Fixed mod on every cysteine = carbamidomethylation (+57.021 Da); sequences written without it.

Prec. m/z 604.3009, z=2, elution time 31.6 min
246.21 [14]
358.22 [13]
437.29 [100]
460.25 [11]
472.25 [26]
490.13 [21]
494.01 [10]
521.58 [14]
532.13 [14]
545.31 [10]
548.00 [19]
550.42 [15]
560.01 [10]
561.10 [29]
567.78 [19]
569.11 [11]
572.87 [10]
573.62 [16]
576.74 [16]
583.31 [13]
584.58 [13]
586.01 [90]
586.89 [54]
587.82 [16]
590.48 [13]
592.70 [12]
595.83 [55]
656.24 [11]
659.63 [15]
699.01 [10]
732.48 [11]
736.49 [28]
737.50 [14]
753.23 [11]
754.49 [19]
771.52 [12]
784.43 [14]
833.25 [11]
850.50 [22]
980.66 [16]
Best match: LDENEGIYVR
Match confidence: high, 99%
PTMs: none; Calculated mass: 1206.5881 Da; Error: -0.7 ppm; Explained intensity: 31%; Bond coverage: 5 of 9; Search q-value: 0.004; From protein: Major Vault Protein repeatcontaining protein (ACA1_275390, L8GQU5); Protein positions: 344-353; Measured neutral mass: 1206.587 Da; Specificity: one end was not made by the enzyme
Ions assigned: y3 = 437.29, y4 = 550.42, y6 = 736.49, y7 = 850.50, y9++ = 548.00, b3 = 358.22, b4 = 472.25, b7 = 771.52, b5-H2O = 583.31, y6 iso1 = 737.50

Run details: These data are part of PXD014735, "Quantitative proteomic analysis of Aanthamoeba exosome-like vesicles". Derived from Acanthamoeba castellanii. Conditions of this sample: strain: ATCC 30010; material: extracellular vesicles from culture supernatant; medium: PYG medium (proteose peptone yeast extract glucose); extract: exosome-like vesicle protein, trypsin digest, desalted. Proteins were subjected to digestion with trypsin. Instrument and fragmentation method: LTQ Orbitrap, CID. MS2 resolution: low (0.5 m/z tolerance).